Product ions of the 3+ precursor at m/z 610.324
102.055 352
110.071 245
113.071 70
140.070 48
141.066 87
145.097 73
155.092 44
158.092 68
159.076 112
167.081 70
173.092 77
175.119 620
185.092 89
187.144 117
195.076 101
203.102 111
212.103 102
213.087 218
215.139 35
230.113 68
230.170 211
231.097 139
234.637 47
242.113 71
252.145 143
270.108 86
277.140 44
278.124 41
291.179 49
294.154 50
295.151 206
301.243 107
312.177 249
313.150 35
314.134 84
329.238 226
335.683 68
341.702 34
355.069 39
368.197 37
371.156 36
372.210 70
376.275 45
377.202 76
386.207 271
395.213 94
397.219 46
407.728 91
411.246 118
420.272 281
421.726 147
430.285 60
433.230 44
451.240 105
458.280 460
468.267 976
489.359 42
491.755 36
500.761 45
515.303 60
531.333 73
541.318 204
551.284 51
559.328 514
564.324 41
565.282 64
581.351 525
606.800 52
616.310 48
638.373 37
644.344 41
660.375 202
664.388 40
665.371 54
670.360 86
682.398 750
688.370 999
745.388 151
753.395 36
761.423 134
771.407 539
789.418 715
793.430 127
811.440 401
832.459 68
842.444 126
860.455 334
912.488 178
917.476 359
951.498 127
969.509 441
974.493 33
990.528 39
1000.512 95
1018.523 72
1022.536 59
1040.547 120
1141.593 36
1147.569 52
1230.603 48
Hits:
1. (tmt)-VETETAGTETLGVHR, 99%
Mods: a TMT 6/10/11-plex tag on the N-terminus
Theoretical neutral mass: 1827.9529 Da
Intensity explained: 82%
Source protein: EH domain binding protein 1-like 1 (Ehbp1l1, A0A8I5ZY32)
Protein positions: 759-773
Organism: Rattus norvegicus
Order not fixed by the main ion series: none
Fragment matches:
- 175.119: y1
- 312.177: y2
- 411.246: y3
- 468.267: y4
- 234.637: y4^2+
- 581.351: y5
- 291.179: y5^2+
- 682.398: y6
- 341.702: y6^2+
- 811.440: y7
- 912.488: y8
- 969.509: y9
- 1040.547: y10
- 1141.593: y11
- 329.238: b1
- 458.280: b2
- 559.328: b3
- 688.370: b4
- 789.418: b5
- 860.455: b6
- 917.476: b7
- 1018.523: b8
- 1147.569: b9
- 158.092: y1-NH3
- 295.151: y2-NH3
- 451.240: y4-NH3
- 564.324: y5-NH3
- 664.388: y6-H2O
- 665.371: y6-NH3
- 793.430: y7-H2O
- 397.219: y7-H2O^2+
- 951.498: y9-H2O
- 1022.536: y10-H2O
- 541.318: b3-H2O
- 670.360: b4-H2O
- 771.407: b5-H2O
- 842.444: b6-H2O
- 1000.512: b8-H2O
- 1230.603: b10-H2O
- 301.243: a1
- 430.285: a2
- 531.333: a3
- 660.375: a4
- 761.423: a5
- 832.459: a6
- 990.528: a8
- 141.066: int. GT-H2O
- 145.097: int. TA-CO
- 159.076: int. GT
- 173.092: int. TA
- 187.144: int. TL-CO
- 203.102: int. ET-CO
- 212.103: int. TAG-H2O
- 213.087: int. ET-H2O
- 215.139: int. TL
- 230.113: int. TAG
- 231.097: int. ET
- 294.154: int. GVH
- 102.055: imm. E
- 110.071: imm. H
- 230.170: cleaved tag

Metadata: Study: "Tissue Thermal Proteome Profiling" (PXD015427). The sample under study is from Rattus norvegicus. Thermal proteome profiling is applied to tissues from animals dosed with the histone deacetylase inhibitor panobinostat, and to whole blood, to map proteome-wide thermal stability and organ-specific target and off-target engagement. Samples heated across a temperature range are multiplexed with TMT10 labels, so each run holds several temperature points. The proteins were cleaved with trypsin. Note that the data were acquired on Q Exactive with HCD fragmentation.